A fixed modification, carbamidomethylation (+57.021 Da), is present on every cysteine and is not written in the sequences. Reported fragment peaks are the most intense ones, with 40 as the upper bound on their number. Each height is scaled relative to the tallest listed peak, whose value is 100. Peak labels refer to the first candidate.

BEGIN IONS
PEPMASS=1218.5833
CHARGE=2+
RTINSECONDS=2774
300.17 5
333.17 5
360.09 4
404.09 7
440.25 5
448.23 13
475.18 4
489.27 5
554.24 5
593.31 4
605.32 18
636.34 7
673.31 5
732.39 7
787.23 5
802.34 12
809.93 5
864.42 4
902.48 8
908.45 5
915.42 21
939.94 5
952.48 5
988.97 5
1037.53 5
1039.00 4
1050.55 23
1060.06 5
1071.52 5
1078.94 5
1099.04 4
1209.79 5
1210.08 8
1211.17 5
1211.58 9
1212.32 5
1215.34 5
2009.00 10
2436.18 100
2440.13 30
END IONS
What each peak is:
448.23,y3
902.48,y9
1039.00,y20 2+
673.31,b6
802.34,b7
915.42,b8
1210.08,parent-NH3 2+
2436.18,parent
Likeliest peptide: TEEEALEIANDTAFGLGAGVWSR (strong, 90%)
Modified residues: none
Elemental formula: C106H162N28O38
Calculated monoisotopic mass: 2435.1605 Da
Intensity explained: 43%
From protein: Aldehyde dehydrogenase (CCNA_03695, A0A0H3CCV8)
Position in protein: 415-437
Neutral mass: 2435.152 Da
Order not shown by the fragments: T1-E3, E4-L6, A9-F14, G15-V20, W21-R23

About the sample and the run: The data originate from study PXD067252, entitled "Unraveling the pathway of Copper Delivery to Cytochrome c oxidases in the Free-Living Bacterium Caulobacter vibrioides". Derived from Caulobacter vibrioides NA1000. Recorded for this sample: strain: NA1000; material: whole cells. Protein cleavage by trypsin. Mass spectrometer: timsTOF Pro.